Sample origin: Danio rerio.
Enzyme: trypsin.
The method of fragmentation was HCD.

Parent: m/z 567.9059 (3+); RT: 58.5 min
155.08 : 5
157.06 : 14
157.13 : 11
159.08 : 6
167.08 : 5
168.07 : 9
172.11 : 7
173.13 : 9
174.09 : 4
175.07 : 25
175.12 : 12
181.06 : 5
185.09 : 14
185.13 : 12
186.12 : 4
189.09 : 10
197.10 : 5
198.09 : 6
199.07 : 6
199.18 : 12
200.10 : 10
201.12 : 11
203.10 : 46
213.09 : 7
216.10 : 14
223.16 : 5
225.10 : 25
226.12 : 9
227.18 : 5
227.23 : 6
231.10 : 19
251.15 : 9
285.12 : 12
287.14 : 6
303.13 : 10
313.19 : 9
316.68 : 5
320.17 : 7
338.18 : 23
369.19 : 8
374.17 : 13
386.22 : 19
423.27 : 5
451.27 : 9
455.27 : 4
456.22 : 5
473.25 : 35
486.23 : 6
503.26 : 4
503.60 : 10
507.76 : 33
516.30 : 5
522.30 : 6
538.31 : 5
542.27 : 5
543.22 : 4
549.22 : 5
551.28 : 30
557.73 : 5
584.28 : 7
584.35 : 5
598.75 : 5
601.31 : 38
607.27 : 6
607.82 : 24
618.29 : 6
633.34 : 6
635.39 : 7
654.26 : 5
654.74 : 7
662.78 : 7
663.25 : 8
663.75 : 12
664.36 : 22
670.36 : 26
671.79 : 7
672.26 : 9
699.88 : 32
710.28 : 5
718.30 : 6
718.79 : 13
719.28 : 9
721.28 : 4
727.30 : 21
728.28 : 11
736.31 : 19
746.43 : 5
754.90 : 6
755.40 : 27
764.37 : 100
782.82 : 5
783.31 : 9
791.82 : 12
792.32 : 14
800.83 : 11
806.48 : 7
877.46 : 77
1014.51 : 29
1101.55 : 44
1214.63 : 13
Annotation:
203.10: a_2
213.09: b_2-H2O
231.10: b_2
486.23: y_4-NH3
503.26: y_4
549.22: y_9-NH3++
557.73: y_9++
598.75: y_10-NH3++
607.27: y_10++
618.29: y_5
662.78: y_11-H2O++
671.79: y_11++
727.30: y_12-H2O++
736.31: y_12++
791.82: y_13-H2O++
792.32: y_13-NH3++
800.83: y_13++
Possible identities:
1. TEEEVMVLDDQNNK + a calcium ion in place of two protons (+37.947 Da) (site open) - possible, 40%
Measured neutral mass: 1700.696 Da